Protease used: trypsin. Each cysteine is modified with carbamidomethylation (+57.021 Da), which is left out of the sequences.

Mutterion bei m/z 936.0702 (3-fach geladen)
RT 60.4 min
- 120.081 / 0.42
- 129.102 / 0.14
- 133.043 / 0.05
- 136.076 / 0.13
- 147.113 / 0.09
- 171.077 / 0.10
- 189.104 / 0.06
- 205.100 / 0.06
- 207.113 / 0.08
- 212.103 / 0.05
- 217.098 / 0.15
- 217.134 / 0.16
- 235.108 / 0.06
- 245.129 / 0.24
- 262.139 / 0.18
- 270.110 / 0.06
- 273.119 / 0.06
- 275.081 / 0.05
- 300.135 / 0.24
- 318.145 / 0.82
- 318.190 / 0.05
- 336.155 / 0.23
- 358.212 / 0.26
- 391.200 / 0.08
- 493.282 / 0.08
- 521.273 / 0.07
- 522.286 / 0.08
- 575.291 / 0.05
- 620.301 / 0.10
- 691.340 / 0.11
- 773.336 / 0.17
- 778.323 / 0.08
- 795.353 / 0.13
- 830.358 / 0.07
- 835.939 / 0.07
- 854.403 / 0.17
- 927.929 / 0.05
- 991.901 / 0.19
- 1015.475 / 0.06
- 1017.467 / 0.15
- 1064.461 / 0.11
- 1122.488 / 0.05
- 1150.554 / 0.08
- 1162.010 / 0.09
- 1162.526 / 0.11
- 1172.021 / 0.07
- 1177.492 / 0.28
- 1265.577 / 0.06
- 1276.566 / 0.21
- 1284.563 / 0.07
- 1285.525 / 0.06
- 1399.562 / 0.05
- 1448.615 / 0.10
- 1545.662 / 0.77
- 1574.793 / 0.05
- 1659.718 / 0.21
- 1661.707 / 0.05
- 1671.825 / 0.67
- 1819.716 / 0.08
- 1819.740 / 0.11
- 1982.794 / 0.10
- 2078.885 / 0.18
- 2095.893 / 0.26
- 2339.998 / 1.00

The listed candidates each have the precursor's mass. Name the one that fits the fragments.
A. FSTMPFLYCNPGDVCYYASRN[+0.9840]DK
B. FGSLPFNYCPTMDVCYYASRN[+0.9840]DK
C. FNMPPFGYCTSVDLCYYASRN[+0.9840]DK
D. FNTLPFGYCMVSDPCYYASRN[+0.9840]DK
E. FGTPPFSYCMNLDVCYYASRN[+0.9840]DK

Option A: FSTMPFLYCNPGDVCYYASRN[+0.9840]DK. Matching b and y ions: 20 for A, 10 for B, 7 for C, 7 for D and 9 for E.

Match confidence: 98%
Labelled peaks: y1 = 147.113, y2 = 262.139, y5 = 620.301, y6 = 691.340, y7 = 854.403, y8 = 1017.467, y9 = 1177.492, y10 = 1276.566, y12 = 1448.615, y13 = 1545.662, y13^2+ = 773.336, y14 = 1659.718, y14^2+ = 830.358, y15 = 1819.740, y16 = 1982.794, y16^2+ = 991.901, y17 = 2095.893, y19 = 2339.998, b2 = 235.108, b3 = 336.155, y1-H2O = 129.102, y17-NH3 = 2078.885, y19-NH3^2+ = 1162.010, b2-H2O = 217.098, b3-H2O = 318.145, a2 = 207.113, internal NP = 212.103, internal PF-CO = 217.134, internal PF = 245.129, internal PGD = 270.110, internal CN = 275.081, internal PFL = 358.212, internal PFLY = 521.273, internal PFLYCN = 795.353, F immonium = 120.081, C(cam) immonium = 133.043, Y immonium = 136.076